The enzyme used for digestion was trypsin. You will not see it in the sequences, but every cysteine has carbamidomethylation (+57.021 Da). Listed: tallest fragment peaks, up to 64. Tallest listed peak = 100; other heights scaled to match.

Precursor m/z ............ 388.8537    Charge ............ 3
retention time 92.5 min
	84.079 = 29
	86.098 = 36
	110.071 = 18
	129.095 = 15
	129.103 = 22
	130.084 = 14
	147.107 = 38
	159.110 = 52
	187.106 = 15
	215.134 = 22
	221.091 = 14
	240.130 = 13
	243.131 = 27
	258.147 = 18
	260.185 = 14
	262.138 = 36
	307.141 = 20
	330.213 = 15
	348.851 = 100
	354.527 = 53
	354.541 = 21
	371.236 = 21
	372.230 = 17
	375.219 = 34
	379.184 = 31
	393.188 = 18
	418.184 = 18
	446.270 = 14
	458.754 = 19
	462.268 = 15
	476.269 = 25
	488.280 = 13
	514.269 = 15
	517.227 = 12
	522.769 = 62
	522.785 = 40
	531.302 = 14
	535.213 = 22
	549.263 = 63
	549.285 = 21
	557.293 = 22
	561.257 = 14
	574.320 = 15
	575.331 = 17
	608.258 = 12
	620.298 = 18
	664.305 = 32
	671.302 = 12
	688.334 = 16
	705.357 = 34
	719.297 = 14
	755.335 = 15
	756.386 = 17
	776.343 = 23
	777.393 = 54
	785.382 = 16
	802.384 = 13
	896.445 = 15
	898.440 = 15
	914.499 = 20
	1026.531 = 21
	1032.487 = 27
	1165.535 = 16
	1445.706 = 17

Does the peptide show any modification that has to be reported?
Yes, list oxidation on M5.

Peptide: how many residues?
Residue count: 10.

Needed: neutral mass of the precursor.
1163.539 Da. Working: subtract the proton mass 1.00728 from the m/z, then multiply by 3.

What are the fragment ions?
262.138: y2 +DK
375.219: y3 +L
574.320: y5 +QA
187.106: b2 +SV
719.297: b6
130.084: y1-17
557.293: y5-17
159.110: a2
84.079: immonium K-17
86.098: immonium L/I

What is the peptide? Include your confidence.
SVEQM[+15.9949]QALDK (99%)